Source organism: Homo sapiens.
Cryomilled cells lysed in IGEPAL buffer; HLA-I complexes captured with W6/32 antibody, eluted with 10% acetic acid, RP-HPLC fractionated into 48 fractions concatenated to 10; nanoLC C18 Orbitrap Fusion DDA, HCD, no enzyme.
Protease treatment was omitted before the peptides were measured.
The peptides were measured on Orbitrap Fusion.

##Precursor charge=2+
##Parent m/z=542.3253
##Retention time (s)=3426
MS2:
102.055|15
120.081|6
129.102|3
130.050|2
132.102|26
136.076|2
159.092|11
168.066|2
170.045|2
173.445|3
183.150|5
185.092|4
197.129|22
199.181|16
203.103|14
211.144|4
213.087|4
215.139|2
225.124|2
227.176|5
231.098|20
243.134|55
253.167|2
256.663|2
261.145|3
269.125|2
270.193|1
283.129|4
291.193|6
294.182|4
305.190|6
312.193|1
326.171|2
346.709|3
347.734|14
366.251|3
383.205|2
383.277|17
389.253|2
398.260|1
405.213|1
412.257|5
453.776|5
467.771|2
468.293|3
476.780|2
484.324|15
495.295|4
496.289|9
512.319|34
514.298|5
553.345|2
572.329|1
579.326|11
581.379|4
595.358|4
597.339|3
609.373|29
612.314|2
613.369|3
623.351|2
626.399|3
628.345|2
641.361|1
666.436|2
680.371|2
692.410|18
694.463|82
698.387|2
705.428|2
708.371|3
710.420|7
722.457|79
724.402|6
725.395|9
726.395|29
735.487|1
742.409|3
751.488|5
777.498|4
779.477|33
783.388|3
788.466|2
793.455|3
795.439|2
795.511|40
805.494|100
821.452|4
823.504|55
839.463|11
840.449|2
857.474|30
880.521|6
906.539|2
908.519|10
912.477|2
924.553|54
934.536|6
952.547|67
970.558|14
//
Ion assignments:
m/z 132.102: y1+
m/z 261.145: y2+
m/z 572.329: y5+
m/z 857.474: y7+
m/z 970.558: y8+
m/z 227.176: b2+
m/z 383.277: b3+
m/z 512.319: b4+
m/z 256.663: b4++
m/z 609.373: b5+
m/z 305.190: b5++
m/z 722.457: b6+
m/z 823.504: b7+
m/z 412.257: b7++
m/z 952.547: b8+
m/z 476.780: b8++
m/z 243.134: y2-H2O+
m/z 839.463: y7-H2O+
m/z 840.449: y7-NH3+
m/z 366.251: b3-NH3+
m/z 495.295: b4-NH3+
m/z 705.428: b6-NH3+
m/z 805.494: b7-H2O+
m/z 934.536: b8-H2O+
m/z 467.771: b8-H2O++
m/z 199.181: a2+
m/z 484.324: a4+
m/z 581.379: a5+
m/z 694.463: a6+
m/z 795.511: a7+
m/z 924.553: a8+
m/z 183.150: int. PL-CO
m/z 197.129: int. LT-H2O
m/z 203.103: int. TE-CO
m/z 211.144: int. PL
m/z 213.087: int. TE-H2O
m/z 215.139: int. LT
m/z 231.098: int. TE
m/z 270.193: int. IR
m/z 294.182: int. PLT-H2O
m/z 312.193: int. PLT
m/z 383.205: int. REP
m/z 496.289: int. IREP
m/z 102.055: imm(E)
Suggested sequence: IIREPLTEL [confident, 99%]
Monoisotopic mass: 1082.6336 Da
Error: +2.3 ppm
Bonds covered: 8 of 8
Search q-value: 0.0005
Order not fixed by the main ion series: none